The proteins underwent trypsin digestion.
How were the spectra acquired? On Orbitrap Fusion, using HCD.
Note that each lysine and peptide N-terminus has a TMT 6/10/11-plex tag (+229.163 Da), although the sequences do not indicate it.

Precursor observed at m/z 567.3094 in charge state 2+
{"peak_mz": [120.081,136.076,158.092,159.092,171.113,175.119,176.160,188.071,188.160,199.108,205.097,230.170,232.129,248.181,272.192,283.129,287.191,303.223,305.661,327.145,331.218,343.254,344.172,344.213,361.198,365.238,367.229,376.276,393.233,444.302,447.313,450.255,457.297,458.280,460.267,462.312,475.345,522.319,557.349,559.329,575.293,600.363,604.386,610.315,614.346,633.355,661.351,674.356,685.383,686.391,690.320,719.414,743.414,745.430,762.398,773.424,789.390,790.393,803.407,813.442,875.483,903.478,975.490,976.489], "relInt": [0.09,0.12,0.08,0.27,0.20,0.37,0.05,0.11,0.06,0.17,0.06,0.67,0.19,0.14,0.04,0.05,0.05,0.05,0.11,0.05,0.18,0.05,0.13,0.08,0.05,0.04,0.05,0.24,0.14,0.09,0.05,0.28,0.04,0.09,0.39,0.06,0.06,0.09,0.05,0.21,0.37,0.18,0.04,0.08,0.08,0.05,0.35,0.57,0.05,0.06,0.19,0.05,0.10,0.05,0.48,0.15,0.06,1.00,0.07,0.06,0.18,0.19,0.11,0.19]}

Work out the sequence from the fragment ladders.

The neutral mass calculated from the precursor m/z 567.3094 and charge 2+ is 1132.604 Da.

Start at 19.018 (water plus a proton) and follow the y series from the C-terminus:
y1 175.119: +156.101 = R
y2 361.198: +186.079 = W
y3 460.267: +99.069 = V
y4 575.293: +115.026 = D
y5 690.320: +115.027 = D
y6 803.407: +113.087 = L/I
Subtract the last y ion from the whole peptide (MH+): 330.20 = T with the terminal +229.16

Start at 1.007 (a proton) and follow the b series from the N-terminus:
b1 331.218: +330.211 = T with the terminal +229.16
b2 444.302: +113.084 = L/I
b3 559.329: +115.027 = D
b4 674.356: +115.027 = D
b5 773.424: +99.068 = V
Step from the last b ion to MH+ less water: 342.18 = perhaps R + W (order unknown)

Record: peptide TIDDVWR, matched; mass 1132.608 Da, calculated. The masses do not tell L from I, so that choice is not read from the ladders.

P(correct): 99%
Interpreted peaks: cleaved tag (230.170), b4 (674.356), y3 (460.267), y1 (175.119), y4 (575.293), W immonium (159.092), b3 (559.329), y5 (690.320), b1 (331.218), b5 (773.424), y2-NH3 (344.172), b2 (444.302), y1-NH3 (158.092), y6 (803.407), y2 (361.198), a5 (745.430), a1 (303.223)